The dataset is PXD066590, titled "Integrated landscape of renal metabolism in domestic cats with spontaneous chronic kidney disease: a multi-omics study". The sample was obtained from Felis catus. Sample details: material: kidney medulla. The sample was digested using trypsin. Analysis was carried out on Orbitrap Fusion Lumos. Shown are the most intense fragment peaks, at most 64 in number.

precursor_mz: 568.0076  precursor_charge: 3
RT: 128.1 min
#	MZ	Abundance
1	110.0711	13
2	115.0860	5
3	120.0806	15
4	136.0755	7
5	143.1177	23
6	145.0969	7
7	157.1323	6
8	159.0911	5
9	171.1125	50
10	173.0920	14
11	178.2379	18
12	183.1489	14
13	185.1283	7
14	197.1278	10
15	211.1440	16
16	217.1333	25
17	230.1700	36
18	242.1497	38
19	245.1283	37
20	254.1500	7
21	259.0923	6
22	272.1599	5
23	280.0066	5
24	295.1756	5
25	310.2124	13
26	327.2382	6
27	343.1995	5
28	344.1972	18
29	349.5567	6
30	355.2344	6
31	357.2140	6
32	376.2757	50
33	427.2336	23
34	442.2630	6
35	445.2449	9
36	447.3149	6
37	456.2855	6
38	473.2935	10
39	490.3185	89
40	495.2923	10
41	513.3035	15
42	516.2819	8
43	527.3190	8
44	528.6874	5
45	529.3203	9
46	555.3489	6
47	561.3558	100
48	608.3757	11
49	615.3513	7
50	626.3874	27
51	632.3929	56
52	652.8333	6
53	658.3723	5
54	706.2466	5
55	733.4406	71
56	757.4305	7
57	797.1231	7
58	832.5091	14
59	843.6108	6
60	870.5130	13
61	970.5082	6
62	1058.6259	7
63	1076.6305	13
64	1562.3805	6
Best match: VAALTGLPFVTAANK[+229.1629]
Reliability: firm
Mods: a TMT 6/10/11-plex tag on K15; Mass error: -1.1 ppm; Bond coverage: 12 of 14; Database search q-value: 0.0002; Protein's organism: Felis catus; Stretches of unproven order: V1-A2, P8-F9
Peak identities: 376.2757 [y1 +K[+229.1629]], 490.3185 [y2 +N], 561.3558 [y3 +A], 632.3929 [y4 +A], 733.4406 [y5 +T], 832.5091 [y6 +V], 1076.6305 [y8 +PF], 171.1125 [b2 +VA], 242.1497 [b3 +A], 355.2344 [b4 +L], 456.2855 [b5 +T], 513.3035 [b6 +G], 626.3874 [b7 +L], 870.5130 [b9 +PF], 473.2935 [y2-NH3], 1058.6259 [y8-H2O], 495.2923 [b6-H2O], 608.3757 [b7-H2O], 143.1177 [a2], 327.2382 [a4], 145.0969 [int(TA-CO)], 157.1323 [int(AL-CO)], 173.0920 [int(TA)], 183.1489 [int(LP-CO)], 185.1283 [int(AL)], 211.1440 [int(LP)], 217.1333 [int(PF-CO)], 245.1283 [int(PF)], 254.1500 [int(LTG-H2O)], 272.1599 [int(LTG)], 343.1995 [int(ALTG)], 344.1972 [int(PFV)], 357.2140 [int(AALT)], 445.2449 [int(PFVT)], 516.2819 [int(PFVTA)], 120.0806 [F immonium], 230.1700 [whole tag]